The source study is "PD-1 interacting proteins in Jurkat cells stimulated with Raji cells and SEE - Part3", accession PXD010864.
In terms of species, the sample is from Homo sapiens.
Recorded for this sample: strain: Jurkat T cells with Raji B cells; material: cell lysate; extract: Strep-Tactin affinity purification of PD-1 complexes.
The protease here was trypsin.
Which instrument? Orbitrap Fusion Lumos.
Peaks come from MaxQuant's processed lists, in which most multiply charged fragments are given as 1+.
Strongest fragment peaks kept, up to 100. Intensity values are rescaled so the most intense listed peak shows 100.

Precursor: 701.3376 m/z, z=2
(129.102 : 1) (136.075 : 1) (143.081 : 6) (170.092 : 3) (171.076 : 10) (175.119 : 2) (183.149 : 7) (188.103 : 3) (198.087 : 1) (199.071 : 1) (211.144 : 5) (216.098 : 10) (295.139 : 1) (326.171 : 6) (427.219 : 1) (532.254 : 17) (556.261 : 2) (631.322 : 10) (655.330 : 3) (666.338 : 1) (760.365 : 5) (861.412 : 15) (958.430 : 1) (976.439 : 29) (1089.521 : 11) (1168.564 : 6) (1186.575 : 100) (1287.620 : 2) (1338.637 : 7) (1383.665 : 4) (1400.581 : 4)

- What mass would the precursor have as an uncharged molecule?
  That works out to 1400.661 Da: (m/z − 1.00728) × 2.

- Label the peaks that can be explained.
  175.119 y1; 532.254 y4; 631.322 y5; 760.365 y6; 861.412 y7; 976.439 y8; 1089.521 y9; 1186.575 y10; 1287.620 y11; 216.098 b2; 958.430 y8-H2O; 1168.564 y10-H2O; 198.087 b2-H2O; 295.139 b3-H2O; 188.103 a2; 183.149 internal PL-CO; 211.144 internal PL; 326.171 internal PLD; 427.219 internal TPLD; 556.261 internal PLDTE; 655.330 internal PLDTEV

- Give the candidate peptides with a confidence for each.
  1) [+57.0215]-GTPLDTEVPMER [good, 85%]

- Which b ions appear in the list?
  b2.

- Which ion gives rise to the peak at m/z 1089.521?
  m/z 1089.521 represents y9, namely the last 9 residues (LDTEVPMER), charge 1+.